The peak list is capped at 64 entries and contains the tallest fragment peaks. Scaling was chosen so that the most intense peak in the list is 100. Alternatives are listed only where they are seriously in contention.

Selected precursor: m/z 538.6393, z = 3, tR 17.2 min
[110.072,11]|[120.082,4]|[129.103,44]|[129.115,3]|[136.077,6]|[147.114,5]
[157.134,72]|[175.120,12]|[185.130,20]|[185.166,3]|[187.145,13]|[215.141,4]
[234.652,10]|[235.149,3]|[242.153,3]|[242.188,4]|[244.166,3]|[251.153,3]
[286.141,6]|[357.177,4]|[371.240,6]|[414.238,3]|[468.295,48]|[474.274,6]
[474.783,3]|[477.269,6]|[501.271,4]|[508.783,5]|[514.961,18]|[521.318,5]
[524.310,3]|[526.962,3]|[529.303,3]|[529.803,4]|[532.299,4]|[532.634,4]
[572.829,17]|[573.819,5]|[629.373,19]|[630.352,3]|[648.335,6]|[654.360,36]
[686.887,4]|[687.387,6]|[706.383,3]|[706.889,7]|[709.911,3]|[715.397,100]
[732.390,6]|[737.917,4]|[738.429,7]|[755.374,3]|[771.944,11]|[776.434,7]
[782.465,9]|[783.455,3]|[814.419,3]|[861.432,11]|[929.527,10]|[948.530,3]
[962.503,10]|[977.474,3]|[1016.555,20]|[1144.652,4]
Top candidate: ALGDIKSFKGEPPVR, 99%
Chemical formula: C73H120N20O21; Calculated monoisotopic mass: 1612.8937 Da; Precursor error: +1.5 ppm; Explained intensity: 70%; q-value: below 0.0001; From protein: Uncharacterized protein (DEACI_2483, A0A8S0WPB7); Position in protein: 233-247; Species: Acididesulfobacillus acetoxydans; Precursor neutral mass: 1612.896 Da
Labelled peaks:
[110.072,11] unknown|[120.082,4] immonium F|[129.103,44] unknown|[129.115,3] immonium R|[136.077,6] unknown|[147.114,5] unknown
[157.134,72] a2|[175.120,12] y1|[185.130,20] b2|[185.166,3] unknown|[187.145,13] unknown|[215.141,4] unknown
[234.652,10] y4++|[235.149,3] unknown|[242.153,3] b3|[242.188,4] internal IK|[244.166,3] unknown|[251.153,3] unknown
[286.141,6] internal LGD|[357.177,4] b4|[371.240,6] y3|[414.238,3] internal GDIK|[468.295,48] y4|[474.274,6] unknown
[474.783,3] unknown|[477.269,6] y13+++|[501.271,4] unknown|[508.783,5] y9++|[514.961,18] y14+++|[521.318,5] unknown
[524.310,3] unknown|[526.962,3] unknown|[529.303,3] unknown|[529.803,4] unknown|[532.299,4] unknown|[532.634,4] precursor-H2O+++
[572.829,17] y10++|[573.819,5] b11++|[629.373,19] y11++|[630.352,3] unknown|[648.335,6] unknown|[654.360,36] y6
[686.887,4] y12++|[687.387,6] y12++ isotope|[706.383,3] unknown|[706.889,7] y13-NH3++|[709.911,3] unknown|[715.397,100] y13++
[732.390,6] unknown|[737.917,4] unknown|[738.429,7] unknown|[755.374,3] unknown|[771.944,11] y14++|[776.434,7] unknown
[782.465,9] y7|[783.455,3] unknown|[814.419,3] unknown|[861.432,11] unknown|[929.527,10] y8|[948.530,3] unknown
[962.503,10] unknown|[977.474,3] unknown|[1016.555,20] y9|[1144.652,4] y10

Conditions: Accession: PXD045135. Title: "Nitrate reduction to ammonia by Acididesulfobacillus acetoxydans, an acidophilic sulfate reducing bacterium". Taxon: Acididesulfobacillus acetoxydans. Cells sonicated, proteins reduced, alkylated, captured by protein aggregation capture, trypsin digested, C8 cleanup; nanoLC EASY-nLC1000 C18 50 min gradient, Orbitrap Exploris 480 DDA, MaxQuant LFQ. Sample details: strain: DSM 29876; material: cells; medium: anoxic basal medium with glycerol and yeast extract; time: mid-exponential phase; treatment: sulfate as electron acceptor (20 mM sulfate). Digest: trypsin. The instrument was Orbitrap Exploris 480, and the fragmentation method was HCD.